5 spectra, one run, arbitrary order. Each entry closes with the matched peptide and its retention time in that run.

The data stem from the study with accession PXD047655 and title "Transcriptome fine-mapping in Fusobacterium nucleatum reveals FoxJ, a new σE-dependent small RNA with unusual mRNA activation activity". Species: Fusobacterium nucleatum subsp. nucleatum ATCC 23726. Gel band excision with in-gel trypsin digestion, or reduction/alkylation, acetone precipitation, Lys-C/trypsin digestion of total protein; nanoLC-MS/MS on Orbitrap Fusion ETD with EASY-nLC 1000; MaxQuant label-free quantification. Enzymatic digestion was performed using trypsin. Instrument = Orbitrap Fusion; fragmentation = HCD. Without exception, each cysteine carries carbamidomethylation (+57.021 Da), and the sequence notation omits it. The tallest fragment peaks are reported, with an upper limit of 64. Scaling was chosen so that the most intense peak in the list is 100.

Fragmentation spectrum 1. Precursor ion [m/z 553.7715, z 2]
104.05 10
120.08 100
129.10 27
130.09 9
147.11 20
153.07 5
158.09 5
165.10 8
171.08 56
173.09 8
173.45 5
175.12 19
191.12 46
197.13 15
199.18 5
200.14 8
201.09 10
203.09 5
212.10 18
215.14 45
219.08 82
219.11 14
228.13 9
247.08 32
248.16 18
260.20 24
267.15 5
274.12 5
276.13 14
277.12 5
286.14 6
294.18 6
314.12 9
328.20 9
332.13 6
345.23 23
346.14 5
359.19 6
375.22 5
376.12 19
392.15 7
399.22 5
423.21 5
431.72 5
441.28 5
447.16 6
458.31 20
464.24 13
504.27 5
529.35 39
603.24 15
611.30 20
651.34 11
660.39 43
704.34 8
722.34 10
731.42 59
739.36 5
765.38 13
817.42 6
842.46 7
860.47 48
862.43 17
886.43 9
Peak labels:
y1 +R 175.12
y3 +GL 345.23
y4 +I 458.31
y5 +A 529.35
y6 +M 660.39
y7 +A 731.42
y8 +E 860.47
b2 +DM 247.08
b3 +E 376.12
b4 +A 447.16
y1-NH3 158.09
y3-NH3 328.20
y4-NH3 441.28
y8-H2O 842.46
a2 219.08
int. AMA 274.12
int. MEA-H2O 314.12
int. MEA 332.13
immonium M 104.05
ID: DMEAMAIGLR
Match probability: 0.99
tR = 84.9 min

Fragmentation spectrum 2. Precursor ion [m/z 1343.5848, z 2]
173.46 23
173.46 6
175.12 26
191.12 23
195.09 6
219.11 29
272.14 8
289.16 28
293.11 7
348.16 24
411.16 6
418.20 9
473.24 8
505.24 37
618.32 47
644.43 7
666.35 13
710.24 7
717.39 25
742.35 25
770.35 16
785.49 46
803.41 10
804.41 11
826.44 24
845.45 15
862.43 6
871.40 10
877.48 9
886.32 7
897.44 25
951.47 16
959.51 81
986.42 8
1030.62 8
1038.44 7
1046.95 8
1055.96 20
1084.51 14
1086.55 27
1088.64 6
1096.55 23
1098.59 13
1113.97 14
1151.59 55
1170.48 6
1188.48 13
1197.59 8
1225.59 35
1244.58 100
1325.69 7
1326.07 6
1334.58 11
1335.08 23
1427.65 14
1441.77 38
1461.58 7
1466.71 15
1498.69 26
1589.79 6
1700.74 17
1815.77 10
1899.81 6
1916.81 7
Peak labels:
y1 +R 175.12
y2 +N 289.16
y3 +E 418.20
y4 +S 505.24
y5 +L 618.32
y6 +V 717.39
y7 +Q 845.45
y9 +HN 1096.55
y10 +E 1225.59
y12 +SD 1427.65
y13 +A 1498.69
y15 +SD 1700.74
y16 +D 1815.77
y19²⁺ +GHT 1055.96
b2 +AF 219.11
b3 +E 348.16
b7 770.35
b8 +T 871.40
b9 +D 986.42
b11 +SD 1188.48
b14 +ASD 1461.58
y2-NH3 272.14
y17-NH3 1899.81
y19-H2O²⁺ 1046.95
b11-H2O 1170.48
a2 191.12
a7 742.35
p-H2O²⁺ 1334.58
p-NH3²⁺ 1335.08
int. GH 195.09
int. DGHT 411.16
ID: AFEIDGHTDSDASDEHNQVLSENR
Match probability: 0.99
tR = 61.5 min

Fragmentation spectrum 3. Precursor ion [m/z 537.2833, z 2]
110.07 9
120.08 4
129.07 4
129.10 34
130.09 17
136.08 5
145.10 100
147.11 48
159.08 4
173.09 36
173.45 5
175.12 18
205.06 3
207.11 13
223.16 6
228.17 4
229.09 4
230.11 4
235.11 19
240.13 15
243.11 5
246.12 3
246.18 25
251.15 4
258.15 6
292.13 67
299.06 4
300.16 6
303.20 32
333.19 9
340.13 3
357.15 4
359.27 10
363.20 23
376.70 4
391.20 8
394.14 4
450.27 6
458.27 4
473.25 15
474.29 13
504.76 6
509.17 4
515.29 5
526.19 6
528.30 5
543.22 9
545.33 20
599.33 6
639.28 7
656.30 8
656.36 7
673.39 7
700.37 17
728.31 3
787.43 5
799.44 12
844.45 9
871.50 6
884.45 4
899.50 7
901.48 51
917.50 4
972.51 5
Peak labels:
y1 +K 147.11
y2 +V 246.18
y3 +I 359.27
y4 +D 474.29
y5 +A 545.33
y6 +Q 673.39
y7 +N 787.43
y8 +G 844.45
y9 +G 901.48
y10 +A 972.51
b2 +TA 173.09
b3 +G 230.11
y1-H2O 129.10
y1-NH3 130.09
y2-H2O 228.17
y5-NH3 528.30
y6-NH3 656.36
y9-NH3 884.45
a2 145.10
int. AG 129.07
int. GGN 229.09
int. NQ 243.11
int. ADI 300.16
int. GGNQ 357.15
ID: TAGGNQADIVK
Match probability: 0.99
tR = 36.3 min

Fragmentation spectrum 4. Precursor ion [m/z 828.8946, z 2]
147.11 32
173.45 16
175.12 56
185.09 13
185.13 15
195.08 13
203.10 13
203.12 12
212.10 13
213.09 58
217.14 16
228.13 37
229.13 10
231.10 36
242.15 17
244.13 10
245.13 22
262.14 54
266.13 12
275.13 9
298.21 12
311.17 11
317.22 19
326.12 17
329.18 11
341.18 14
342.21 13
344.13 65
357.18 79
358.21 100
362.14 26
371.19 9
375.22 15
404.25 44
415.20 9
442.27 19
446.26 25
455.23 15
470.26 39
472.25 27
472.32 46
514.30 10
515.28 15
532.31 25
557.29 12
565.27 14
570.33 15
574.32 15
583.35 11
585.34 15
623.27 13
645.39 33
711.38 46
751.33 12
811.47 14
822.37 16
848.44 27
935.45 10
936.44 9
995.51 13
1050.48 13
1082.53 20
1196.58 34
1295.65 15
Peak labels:
y1 +K 147.11
y2 +D 262.14
y3 +I 375.22
y4 +A 446.26
y5 +Q 574.32
y6 +H 711.38
y7 +H 848.44
y8 +F 995.51
y9 +S 1082.53
y10 +N 1196.58
y11 +V 1295.65
b2 +ET 231.10
b3 +M 362.14
y2-H2O 244.13
y5-NH3 557.29
b2-H2O 213.09
b3-H2O 344.13
a2 203.10
ID: ETMVNSFHHQAIDK
Match probability: 0.85
Alternatives: ETMVNSFHHQALDK [0.10]
I/L variants: identical fragment masses.
tR = 48.8 min

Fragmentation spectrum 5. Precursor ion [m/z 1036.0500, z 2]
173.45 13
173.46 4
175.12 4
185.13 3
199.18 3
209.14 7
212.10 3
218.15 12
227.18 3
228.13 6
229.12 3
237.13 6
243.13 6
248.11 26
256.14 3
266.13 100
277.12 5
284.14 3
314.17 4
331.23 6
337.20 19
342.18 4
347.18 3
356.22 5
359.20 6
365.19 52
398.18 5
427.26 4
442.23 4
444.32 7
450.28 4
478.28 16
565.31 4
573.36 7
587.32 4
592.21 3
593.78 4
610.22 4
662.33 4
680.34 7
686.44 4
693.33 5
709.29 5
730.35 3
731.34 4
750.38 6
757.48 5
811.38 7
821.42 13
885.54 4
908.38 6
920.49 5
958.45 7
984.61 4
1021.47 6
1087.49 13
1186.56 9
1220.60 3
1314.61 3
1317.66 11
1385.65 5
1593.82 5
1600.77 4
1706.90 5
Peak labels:
y2 +AK 218.15
y3 +I 331.23
y4 +L 444.32
y5 +E 573.36
y6 +I 686.44
y7 +A 757.48
y8 +Q 885.54
y9 +V 984.61
y14 1593.82
y15 +I 1706.90
b3 +GAH 266.13
b4 +V 365.19
b5 +I 478.28
b6 +S 565.31
b7 +D 680.34
b8 +M 811.38
b9 +F 958.45
b10 +E 1087.49
b11 +V 1186.56
b11²⁺ 593.78
b12 +Q 1314.61
b13 +A 1385.65
b13²⁺ 693.33
b3-H2O 248.11
b4-H2O 347.18
b7-H2O 662.33
a4 337.20
a5 450.28
int. AI 185.13
int. LI-CO 199.18
int. HV-CO 209.14
int. LI 227.18
int. VQ 228.13
int. EV 229.12
int. HV 237.13
int. IE 243.13
int. FE 277.12
int. AIE 314.17
int. IEL 356.22
int. AIEL 427.26
int. QAIE 442.23
ID: GAHVISDMFEVQAIELIAK
Match probability: 0.99
tR = 122.8 min